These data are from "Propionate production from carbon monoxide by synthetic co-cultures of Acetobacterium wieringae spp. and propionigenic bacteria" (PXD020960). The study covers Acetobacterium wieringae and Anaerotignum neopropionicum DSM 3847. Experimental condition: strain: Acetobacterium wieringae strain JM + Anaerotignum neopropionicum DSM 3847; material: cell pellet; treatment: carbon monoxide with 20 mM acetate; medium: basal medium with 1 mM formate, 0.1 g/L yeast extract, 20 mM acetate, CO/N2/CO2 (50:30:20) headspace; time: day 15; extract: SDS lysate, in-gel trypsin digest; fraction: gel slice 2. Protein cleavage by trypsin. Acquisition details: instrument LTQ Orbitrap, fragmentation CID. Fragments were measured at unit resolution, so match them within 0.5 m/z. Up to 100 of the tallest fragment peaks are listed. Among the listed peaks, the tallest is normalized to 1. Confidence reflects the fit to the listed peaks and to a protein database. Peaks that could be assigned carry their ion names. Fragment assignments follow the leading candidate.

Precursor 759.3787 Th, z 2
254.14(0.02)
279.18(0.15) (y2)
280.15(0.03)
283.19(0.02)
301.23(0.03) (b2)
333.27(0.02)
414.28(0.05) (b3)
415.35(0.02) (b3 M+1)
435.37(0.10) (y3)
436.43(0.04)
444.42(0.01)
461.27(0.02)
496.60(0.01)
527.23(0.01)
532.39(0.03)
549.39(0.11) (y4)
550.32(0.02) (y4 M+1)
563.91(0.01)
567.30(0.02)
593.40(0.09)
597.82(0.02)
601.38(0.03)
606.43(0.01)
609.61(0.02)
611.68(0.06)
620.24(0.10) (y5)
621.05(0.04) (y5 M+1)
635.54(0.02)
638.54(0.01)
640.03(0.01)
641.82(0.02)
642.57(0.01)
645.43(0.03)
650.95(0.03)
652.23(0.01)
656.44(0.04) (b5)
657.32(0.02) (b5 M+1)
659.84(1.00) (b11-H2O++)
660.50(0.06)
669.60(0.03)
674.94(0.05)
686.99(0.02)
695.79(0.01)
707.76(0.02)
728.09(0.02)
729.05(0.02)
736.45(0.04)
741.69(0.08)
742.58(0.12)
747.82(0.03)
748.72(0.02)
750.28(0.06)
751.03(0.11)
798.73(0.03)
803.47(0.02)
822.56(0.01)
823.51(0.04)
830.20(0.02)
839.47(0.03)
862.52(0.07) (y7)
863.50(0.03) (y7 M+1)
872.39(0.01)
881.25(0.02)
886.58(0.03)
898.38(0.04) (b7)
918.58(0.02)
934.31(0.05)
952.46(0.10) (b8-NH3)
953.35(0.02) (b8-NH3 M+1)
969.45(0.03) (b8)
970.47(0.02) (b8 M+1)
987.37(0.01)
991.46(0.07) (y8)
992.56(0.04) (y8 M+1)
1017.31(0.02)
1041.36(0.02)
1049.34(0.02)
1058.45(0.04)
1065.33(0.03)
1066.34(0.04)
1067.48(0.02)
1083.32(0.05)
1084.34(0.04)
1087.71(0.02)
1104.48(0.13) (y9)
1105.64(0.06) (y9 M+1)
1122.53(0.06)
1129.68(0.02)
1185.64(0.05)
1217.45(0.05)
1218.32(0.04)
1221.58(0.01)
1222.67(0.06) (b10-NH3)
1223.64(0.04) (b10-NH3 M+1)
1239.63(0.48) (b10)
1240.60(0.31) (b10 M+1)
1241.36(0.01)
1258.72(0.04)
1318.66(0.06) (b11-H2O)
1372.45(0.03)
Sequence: NWILENQANRPY
Confidence: 0.99
Lower-ranked matches: none found
Theoretical neutral mass: 1516.7423 Da
Error: +0.4 ppm
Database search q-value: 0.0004
Source protein: Ketol-acid reductoisomerase (NADP(+)) (ilvC, A0A1F2PJ06)
Location: 290-301
Observed mass: 1516.743 Da
Specificity: one end was not made by the enzyme
Residues the ladder does not order: N1-W2, N6-Q7, P11-Y12